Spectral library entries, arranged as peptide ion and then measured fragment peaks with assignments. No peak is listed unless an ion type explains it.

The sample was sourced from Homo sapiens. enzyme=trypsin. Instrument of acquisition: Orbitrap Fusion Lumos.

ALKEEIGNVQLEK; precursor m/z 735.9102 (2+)
129.101 / 999 (y1-H2O), 130.085 / 80 (y1-NH3), 147.112 / 129 (y1), 157.132 / 208 (a2),
185.127 / 70 (b2), 242.185 / 82 (LK internal), 258.144 / 142 (y2-H2O), 276.154 / 126 (y2),
313.223 / 68 (b3), 389.238 / 155 (y3), 424.255 / 103 (b4-H2O), 442.265 / 193 (b4),
500.270 / 125 (y4-NH3), 517.297 / 150 (y4), 571.309 / 168 (b5), 643.850 / 480 (y11++),
684.393 / 88 (b6), 787.431 / 582 (y7), 900.514 / 358 (y8), 1011.546 / 100 (y9-H2O),
1029.557 / 472 (y9), 1082.583 / 74 (b10), 1140.588 / 137 (y10-H2O), 1158.599 / 699 (y10),
1286.693 / 164 (y11)
Estimated confidence: high, 99%

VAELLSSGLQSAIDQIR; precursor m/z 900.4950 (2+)
171.112 / 220 (b2), 175.118 / 255 (y1), 300.154 / 596 (b3), 413.240 / 313 (b4),
416.263 / 301 (y3), 802.444 / 355 (y7), 930.506 / 258 (y8), 1100.601 / 571 (y10),
1187.633 / 523 (y11), 1274.669 / 999 (y12), 1387.730 / 358 (y13)
Estimated confidence: high, 99%

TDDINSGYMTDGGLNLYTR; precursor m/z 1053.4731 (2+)
175.119 / 214 (y1), 332.108 / 717 (b3), 439.231 / 248 (y3), 666.350 / 239 (y5),
893.478 / 754 (y8), 1008.503 / 316 (y9), 1109.553 / 653 (y10), 1240.598 / 999 (y11),
1460.675 / 571 (y13), 1547.725 / 403 (y14), 1661.768 / 457 (y15)
Estimated confidence: high, 99%